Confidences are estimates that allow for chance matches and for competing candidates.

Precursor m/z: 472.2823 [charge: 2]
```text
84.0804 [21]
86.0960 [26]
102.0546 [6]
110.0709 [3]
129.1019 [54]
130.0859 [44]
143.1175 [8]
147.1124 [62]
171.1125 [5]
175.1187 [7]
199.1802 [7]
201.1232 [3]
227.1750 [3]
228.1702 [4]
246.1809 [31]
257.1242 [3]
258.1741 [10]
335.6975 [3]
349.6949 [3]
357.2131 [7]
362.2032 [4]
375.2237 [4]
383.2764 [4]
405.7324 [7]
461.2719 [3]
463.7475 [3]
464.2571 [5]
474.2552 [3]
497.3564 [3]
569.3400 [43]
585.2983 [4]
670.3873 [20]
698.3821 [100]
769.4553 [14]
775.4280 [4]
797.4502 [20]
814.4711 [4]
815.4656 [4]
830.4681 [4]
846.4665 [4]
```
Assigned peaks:
  147.1124 y1 +K
  246.1809 y2 +V
  375.2237 y3 +E
  830.4681 y7
  227.1750 b2 +IL
  383.2764 b3 +R
  569.3400 b5 +AD
  698.3821 b6 +E
  349.6949 b6++
  797.4502 b7 +V
  129.1019 y1-H2O
  130.0859 y1-NH3
  228.1702 y2-H2O
  357.2131 y3-H2O
  199.1802 a2
  670.3873 a6
  769.4553 a7
  84.0804 imm. K-NH3
  86.0960 imm. L/I
  102.0546 imm. E
Candidate: ILRADEVK (confidence 99%)
Modifications: none
Chemical formula: C41H74N12O13
Monoisotopic mass: 942.5498 Da
Share of listed intensity explained: 84%
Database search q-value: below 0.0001
Neutral mass: 942.550 Da
Stretches of unproven order: A4-D5
Probably mixed in: VANSIVTNK (2+, m/z 473.27): b2 171.1125, y3 362.2032, y4 461.2719, y7 775.4280, y8 846.4665

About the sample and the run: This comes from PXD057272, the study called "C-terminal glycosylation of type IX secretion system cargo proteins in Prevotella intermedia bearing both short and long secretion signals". Sample origin: Prevotella intermedia ATCC 25611 = DSM 20706. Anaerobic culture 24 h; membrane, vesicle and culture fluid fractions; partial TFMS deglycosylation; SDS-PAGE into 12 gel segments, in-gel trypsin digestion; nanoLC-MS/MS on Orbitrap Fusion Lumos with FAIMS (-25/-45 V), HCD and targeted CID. The protease here was trypsin. Analysis was carried out on Orbitrap Fusion Lumos.